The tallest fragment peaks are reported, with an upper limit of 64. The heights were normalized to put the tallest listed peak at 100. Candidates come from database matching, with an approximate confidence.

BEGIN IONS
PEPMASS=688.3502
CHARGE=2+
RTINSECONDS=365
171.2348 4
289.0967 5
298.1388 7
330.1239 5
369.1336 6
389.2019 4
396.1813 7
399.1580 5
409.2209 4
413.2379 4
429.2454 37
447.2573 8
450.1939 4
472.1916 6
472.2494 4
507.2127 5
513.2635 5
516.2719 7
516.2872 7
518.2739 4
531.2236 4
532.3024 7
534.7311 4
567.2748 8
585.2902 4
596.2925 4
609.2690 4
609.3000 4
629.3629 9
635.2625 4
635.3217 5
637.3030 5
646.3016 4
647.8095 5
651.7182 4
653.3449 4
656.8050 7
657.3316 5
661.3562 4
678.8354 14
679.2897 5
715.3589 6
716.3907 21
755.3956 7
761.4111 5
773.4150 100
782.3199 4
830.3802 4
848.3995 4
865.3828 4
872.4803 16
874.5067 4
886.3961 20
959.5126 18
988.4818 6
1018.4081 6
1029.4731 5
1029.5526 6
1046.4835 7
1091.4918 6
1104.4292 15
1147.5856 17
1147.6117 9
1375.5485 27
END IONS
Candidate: VESTSVGSISPGGAK - very high, 99%
PTMs: none; Formula: C57H98N16O23; Calculated monoisotopic mass: 1374.6991 Da; Mass error: -9.6 ppm; Matched intensity: 43%; Cleavages seen: 8 of 14; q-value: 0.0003; Organism: Mus musculus; Order not shown by the fragments: V1-E2, S3-T4, P11-K15
Explained peaks: 429.25 (y5) | 516.27 (y6) | 629.36 (y7) | 716.39 (y8) | 773.42 (y9) | 872.48 (y10) | 959.51 (y11) | 1147.59 (y13) | 755.40 (y9-18) | 298.14 (b3-18) | 585.29 (b6-18)

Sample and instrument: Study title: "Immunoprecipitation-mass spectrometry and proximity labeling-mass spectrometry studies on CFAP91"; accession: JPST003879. organism=Mus musculus. Recorded for this sample: method: nanoLC-MS/MS, timsTOF Pro. Digestion enzyme: trypsin.